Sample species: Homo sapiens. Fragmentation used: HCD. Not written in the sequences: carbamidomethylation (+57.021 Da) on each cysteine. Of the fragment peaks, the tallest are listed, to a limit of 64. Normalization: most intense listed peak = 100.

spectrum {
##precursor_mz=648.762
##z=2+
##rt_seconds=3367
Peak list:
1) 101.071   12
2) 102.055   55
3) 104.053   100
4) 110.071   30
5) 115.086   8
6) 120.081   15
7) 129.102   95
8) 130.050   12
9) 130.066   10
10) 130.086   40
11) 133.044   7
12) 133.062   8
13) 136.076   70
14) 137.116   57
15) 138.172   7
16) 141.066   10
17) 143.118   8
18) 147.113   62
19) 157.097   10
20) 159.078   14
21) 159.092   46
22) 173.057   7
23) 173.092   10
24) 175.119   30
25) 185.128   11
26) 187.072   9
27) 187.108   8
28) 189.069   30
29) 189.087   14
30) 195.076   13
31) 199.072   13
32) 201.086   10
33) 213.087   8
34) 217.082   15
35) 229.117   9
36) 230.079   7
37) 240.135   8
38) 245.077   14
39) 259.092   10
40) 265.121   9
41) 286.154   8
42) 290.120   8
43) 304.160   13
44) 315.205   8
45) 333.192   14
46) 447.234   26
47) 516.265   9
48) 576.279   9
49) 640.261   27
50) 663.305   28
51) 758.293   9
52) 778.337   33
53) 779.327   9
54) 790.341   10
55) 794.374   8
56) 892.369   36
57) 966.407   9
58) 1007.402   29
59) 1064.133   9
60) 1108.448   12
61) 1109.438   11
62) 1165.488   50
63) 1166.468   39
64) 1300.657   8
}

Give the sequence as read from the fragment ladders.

Precursor m/z 648.762, charge 2+, neutral mass 1295.509 Da.

We read the y series from the C-terminus, starting from water plus a proton (19.018):
y1 147.113: +128.095 = K
y2 333.192: +186.079 = W
y3 447.234: +114.042 = N
y4 576.279: +129.045 = E
y5 663.305: +87.026 = S
y6 778.337: +115.032 = D
y7 892.369: +114.032 = N
y8 1007.402: +115.033 = D
y9 1108.448: +101.046 = T
y10 1165.488: +57.040 = G
From the final y ion to the full peptide (MH+): 131.03 = M

In the b series, reading runs from the N-terminus and begins at a proton (1.007):
b2 189.069: +188.062 = possibly G + M, or S + T
b3 290.120: +101.051 = T

The peptide MGTDNDSENWK is the match, with a theoretical mass of 1295.509 Da.

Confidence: 99%
Fragment annotation:
102.055,imm E
104.053,imm M
129.102,y1-H2O+
130.086,y1-NH3+
141.066,internal GT-H2O
147.113,y1+
159.078,internal GT
159.092,imm W
189.069,b2+
189.087,internal TD-CO
199.072,internal TD-H2O
217.082,internal TD
230.079,internal DN
290.120,b3+
333.192,y2+
447.234,y3+
576.279,y4+
640.261,parent-NH3++
663.305,y5+
778.337,y6+
892.369,y7+
1007.402,y8+
1108.448,y9+
1165.488,y10+